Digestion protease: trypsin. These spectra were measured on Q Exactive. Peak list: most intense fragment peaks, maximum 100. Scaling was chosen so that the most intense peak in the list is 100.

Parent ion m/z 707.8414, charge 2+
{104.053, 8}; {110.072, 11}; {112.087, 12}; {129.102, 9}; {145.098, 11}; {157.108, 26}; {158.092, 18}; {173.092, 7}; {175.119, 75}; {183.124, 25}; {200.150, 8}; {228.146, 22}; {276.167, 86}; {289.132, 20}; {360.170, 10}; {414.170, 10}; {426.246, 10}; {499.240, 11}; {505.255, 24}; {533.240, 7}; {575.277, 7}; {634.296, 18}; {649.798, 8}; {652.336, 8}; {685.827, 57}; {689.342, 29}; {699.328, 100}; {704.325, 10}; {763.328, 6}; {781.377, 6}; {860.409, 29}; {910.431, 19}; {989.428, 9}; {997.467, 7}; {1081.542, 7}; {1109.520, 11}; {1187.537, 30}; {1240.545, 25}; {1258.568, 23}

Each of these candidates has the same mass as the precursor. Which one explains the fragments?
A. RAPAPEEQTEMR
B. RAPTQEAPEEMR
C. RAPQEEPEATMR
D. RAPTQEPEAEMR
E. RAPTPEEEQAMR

The answer is RAPTPEEEQAMR, option E.

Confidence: near certain, 99%
Fragment annotation: 699.328: parent-17^2, 175.119: y1, 1187.537: y10, 157.108: y1-18, 1240.545: b11, 505.255: y4, 1258.568: y11, 228.146: b2, 289.132: y2-17, 910.431: b8, 634.296: y5, 158.092: y1-17, 112.087: R-17 immonium, 1109.520: b10, 360.170: y3-17, 426.246: b4, 989.428: y8, 200.150: a2, 652.336: b6, 104.053: M immonium, 763.328: y6, 781.377: b7